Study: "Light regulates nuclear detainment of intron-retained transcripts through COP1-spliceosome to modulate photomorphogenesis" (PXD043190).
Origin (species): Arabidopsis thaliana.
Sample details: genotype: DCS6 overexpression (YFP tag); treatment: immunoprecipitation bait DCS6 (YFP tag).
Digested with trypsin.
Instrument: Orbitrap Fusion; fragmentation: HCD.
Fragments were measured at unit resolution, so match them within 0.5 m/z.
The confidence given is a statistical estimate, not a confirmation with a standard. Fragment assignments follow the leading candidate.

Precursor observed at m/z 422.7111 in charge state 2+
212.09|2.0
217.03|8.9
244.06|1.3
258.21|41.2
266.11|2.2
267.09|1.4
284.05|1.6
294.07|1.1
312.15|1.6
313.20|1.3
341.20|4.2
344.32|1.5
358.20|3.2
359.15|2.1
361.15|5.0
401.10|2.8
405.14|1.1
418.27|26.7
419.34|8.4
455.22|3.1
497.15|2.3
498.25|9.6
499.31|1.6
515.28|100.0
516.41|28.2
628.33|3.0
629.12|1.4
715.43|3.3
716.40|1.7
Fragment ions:
361.15 y3
418.27 y4
515.28 y5
258.21 y5^2
628.33 y6
715.43 y7
358.20 y7^2
217.03 b2
401.10 y4-NH3
497.15 y5-H2O
498.25 y5-NH3
419.34 y4 M+1
499.31 y5-NH3 M+1
516.41 y5 M+1
716.40 y7 M+1
Match: ESIPGGER
Conf.: 99%
Also possible: nothing close
Modifications: none | Monoisotopic mass: 843.4086 Da | Precursor mass error: -1.2 ppm | Bond coverage: 5 of 7 | Neutral mass: 843.408 Da | Order not shown by the fragments: G6-R8